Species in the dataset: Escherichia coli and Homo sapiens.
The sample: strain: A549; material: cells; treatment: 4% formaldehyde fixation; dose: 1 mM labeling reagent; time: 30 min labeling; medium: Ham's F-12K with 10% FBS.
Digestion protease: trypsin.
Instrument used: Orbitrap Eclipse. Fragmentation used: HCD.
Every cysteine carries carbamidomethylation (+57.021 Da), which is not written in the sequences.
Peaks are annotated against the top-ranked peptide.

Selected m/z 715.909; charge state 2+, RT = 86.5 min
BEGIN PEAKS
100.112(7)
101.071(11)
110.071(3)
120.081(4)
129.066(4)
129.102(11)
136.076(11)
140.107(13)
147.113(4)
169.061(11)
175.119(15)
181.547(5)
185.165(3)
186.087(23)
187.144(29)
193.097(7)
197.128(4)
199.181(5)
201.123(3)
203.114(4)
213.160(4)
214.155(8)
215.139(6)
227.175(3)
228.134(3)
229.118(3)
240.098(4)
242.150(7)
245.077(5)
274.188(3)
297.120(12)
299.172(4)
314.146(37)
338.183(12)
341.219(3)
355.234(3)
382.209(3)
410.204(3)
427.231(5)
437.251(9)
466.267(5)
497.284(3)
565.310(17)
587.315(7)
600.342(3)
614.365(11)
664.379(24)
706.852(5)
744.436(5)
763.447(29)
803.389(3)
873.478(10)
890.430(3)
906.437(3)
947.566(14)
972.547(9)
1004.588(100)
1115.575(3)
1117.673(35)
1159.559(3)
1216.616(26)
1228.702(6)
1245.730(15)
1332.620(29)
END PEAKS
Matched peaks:
| m/z | ion |
|---|---|
| 175.119 | y1 +R |
| 338.183 | y2 +Y |
| 437.251 | y3 +V |
| 565.310 | y4 +Q |
| 664.379 | y5 +V |
| 763.447 | y6 +V |
| 947.566 | y7 +K[Propionyl] |
| 1004.588 | y8 +G |
| 1117.673 | y9 +I |
| 1245.730 | y10 +Q |
| 186.087 | b2 +GQ |
| 314.146 | b3 +Q |
| 427.231 | b4 +I |
| 1228.702 | y10-NH3 |
| 169.061 | b2-NH3 |
| 297.120 | b3-NH3 |
| 410.204 | b4-NH3 |
| 214.155 | internal QI-CO |
| 228.134 | internal VQ |
| 242.150 | internal QI |
| 299.172 | internal QIG |
| 341.219 | internal GK[Propionyl]V |
| 355.234 | internal IGK[Propionyl] |
| 101.071 | immonium Q |
| 136.076 | immonium Y |
What it could be:
1) GQQIGK[Propionyl]VVQVYR (90%)
Molecular formula: C64H107N19O18 | Monoisotopic mass: 1429.8041 Da | Matched intensity: 61% | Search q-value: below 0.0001